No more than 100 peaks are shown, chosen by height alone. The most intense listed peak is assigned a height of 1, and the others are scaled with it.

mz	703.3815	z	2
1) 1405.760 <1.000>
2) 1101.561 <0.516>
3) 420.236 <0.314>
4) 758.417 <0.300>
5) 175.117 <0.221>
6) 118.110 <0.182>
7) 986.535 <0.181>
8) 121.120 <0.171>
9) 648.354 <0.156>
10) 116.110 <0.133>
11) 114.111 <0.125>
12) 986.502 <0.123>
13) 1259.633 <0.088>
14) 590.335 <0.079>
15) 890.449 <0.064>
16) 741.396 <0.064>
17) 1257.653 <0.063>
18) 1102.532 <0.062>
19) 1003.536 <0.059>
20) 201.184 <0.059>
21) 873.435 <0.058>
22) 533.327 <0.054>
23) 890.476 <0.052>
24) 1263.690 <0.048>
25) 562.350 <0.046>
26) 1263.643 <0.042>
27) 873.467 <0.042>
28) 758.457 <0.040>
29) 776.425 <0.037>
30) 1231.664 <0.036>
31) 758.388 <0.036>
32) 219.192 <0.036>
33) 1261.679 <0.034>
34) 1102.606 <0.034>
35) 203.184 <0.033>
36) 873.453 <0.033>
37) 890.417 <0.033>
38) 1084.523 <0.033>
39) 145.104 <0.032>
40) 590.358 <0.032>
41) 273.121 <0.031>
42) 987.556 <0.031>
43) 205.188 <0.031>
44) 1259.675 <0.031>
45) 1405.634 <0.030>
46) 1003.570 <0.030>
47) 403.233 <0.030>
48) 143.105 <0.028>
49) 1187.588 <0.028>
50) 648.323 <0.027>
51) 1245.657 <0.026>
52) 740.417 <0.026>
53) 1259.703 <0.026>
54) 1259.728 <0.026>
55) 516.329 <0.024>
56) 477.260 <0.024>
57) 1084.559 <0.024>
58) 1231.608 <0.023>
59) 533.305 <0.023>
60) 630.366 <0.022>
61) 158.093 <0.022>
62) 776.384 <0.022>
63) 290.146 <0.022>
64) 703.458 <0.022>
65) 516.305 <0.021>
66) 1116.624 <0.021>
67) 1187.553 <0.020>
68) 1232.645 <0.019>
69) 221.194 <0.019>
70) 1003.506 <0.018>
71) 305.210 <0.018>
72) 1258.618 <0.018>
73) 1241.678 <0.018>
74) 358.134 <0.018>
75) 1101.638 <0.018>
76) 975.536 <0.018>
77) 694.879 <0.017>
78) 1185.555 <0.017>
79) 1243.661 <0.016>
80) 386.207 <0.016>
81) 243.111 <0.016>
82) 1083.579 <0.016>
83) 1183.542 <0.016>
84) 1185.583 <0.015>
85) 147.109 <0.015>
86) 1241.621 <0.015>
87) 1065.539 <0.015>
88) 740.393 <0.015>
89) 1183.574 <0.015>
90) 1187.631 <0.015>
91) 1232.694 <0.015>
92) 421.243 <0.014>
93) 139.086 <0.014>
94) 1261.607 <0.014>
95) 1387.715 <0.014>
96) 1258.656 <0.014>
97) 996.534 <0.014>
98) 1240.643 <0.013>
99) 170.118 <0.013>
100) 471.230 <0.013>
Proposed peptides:
  [iTRAQ8plex]-DIDQNLIDR: 99%
Mods: an iTRAQ 8-plex tag on the N-terminus; Chemical formula: C52[13C]7H100N17[15N]O21; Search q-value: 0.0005; Protein match: Laminin subunit gamma 1 (LAMC1, A0ABI7WDT1); Protein positions: 1060-1068; Organism: Felis catus
Fragment assignments: parent+ = 1405.76, b1+ = 420.24, y6+ = 758.42, y1+ = 175.12, tag reporter = 118.11, y8+ = 986.54, tag reporter = 121.12, b3+ = 648.35, tag reporter = 116.11, tag reporter = 114.11, b6-NH3+ = 986.50, b5+ = 890.45, y6-NH3+ = 741.40, b6+ = 1003.54, y7+ = 873.44, b2+ = 533.33, b4+ = 776.43, b8+ = 1231.66, b4-H2O+ = 758.39, y2-NH3+ = 273.12, y3+ = 403.23, y6-H2O+ = 740.42, y5+ = 630.37, y1-NH3+ = 158.09, y2+ = 290.15, y4+ = 516.31, b7+ = 1116.62, DQN internal = 358.13, parent-NH3++ = 694.88, y3-NH3+ = 386.21, b1+ M+1 = 421.24

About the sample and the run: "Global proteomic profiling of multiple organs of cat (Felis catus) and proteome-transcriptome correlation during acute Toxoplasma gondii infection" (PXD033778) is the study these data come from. Source species: Felis catus. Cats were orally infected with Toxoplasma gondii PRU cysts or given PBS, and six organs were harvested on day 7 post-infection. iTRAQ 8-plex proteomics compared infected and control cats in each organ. Experimental condition: time: 7 days post-infection. The enzyme used for digestion was trypsin. Acquired on TripleTOF 5600.